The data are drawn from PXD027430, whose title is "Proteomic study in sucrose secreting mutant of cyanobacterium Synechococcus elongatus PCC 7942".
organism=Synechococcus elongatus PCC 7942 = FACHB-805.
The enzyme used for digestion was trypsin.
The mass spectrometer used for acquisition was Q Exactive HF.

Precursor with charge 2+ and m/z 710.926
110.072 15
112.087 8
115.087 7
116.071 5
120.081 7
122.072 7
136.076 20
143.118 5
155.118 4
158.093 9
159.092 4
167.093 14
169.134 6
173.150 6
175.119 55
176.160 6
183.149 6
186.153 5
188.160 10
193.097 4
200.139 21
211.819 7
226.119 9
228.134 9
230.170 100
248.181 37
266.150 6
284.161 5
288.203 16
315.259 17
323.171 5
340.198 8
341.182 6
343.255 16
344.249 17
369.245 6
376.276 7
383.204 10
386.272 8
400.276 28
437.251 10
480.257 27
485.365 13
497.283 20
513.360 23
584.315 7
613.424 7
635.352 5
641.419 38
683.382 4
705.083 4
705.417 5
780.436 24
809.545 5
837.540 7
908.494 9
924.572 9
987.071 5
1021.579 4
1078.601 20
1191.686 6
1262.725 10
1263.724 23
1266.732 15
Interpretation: [+229.1629]-LGIQPVSPPQR (99%)
Molecular formula: C61[13C]4H110N17[15N]O17
Calculated mass: 1419.8401 Da
Matched intensity: 58%
Backbone bonds with an ion: 8 of 10
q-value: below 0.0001
Neutral mass: 1419.837 Da
Residues the ladder does not order: P8-Q10
Annotation:
110.072 15 n/a
112.087 8 Imm-R-NH3
115.087 7 n/a
116.071 5 n/a
120.081 7 n/a
122.072 7 n/a
136.076 20 n/a
143.118 5 n/a
155.118 4 n/a
158.093 9 y1-NH3
159.092 4 n/a
167.093 14 n/a
169.134 6 n/a
173.150 6 n/a
175.119 55 y1
176.160 6 n/a
183.149 6 n/a
186.153 5 n/a
188.160 10 n/a
193.097 4 n/a
200.139 21 n/a
211.819 7 n/a
226.119 9 internal QP
228.134 9 n/a
230.170 100 tag ion
248.181 37 n/a
266.150 6 internal PVS-H2O
284.161 5 internal PVS
288.203 16 n/a
315.259 17 a1
323.171 5 internal PPQ
340.198 8 n/a
341.182 6 n/a
343.255 16 b1
344.249 17 n/a
369.245 6 n/a
376.276 7 n/a
383.204 10 y3-NH3
386.272 8 n/a
400.276 28 b2
437.251 10 n/a
480.257 27 y4-NH3
485.365 13 a3
497.283 20 y4
513.360 23 b3
584.315 7 y5
613.424 7 a4
635.352 5 n/a
641.419 38 b4
683.382 4 y6
705.083 4 n/a
705.417 5 n/a
780.436 24 y7
809.545 5 a6
837.540 7 b6
908.494 9 y8
924.572 9 b7
987.071 5 n/a
1021.579 4 y9
1078.601 20 y10
1191.686 6 n/a
1262.725 10 n/a
1263.724 23 n/a
1266.732 15 n/a